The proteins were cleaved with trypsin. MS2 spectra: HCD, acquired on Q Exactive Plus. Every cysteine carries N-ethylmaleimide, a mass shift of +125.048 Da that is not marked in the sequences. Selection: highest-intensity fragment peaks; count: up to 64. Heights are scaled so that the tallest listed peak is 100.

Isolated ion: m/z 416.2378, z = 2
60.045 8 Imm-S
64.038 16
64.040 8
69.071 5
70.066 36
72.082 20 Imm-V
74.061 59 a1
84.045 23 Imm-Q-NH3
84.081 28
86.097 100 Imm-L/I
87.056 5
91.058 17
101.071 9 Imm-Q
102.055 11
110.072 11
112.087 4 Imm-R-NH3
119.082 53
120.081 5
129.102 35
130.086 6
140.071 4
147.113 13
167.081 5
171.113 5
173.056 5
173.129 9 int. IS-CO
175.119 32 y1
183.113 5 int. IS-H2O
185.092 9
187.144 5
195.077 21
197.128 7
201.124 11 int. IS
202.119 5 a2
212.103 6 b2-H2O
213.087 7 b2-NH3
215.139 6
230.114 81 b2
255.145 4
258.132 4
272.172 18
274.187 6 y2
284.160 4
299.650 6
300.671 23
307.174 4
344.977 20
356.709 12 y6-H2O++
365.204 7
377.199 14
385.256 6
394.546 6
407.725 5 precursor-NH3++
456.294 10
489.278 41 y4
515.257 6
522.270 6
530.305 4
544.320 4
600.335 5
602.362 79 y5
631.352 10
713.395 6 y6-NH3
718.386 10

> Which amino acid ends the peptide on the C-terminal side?
Arginine (R)

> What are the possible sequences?
TQISQVR (high, 90%)

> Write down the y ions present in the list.
y1, y2, y4 and y5.

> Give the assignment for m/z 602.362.
At m/z 602.362 the ion is y5, which denotes the last 5 residues (ISQVR), charge 1+.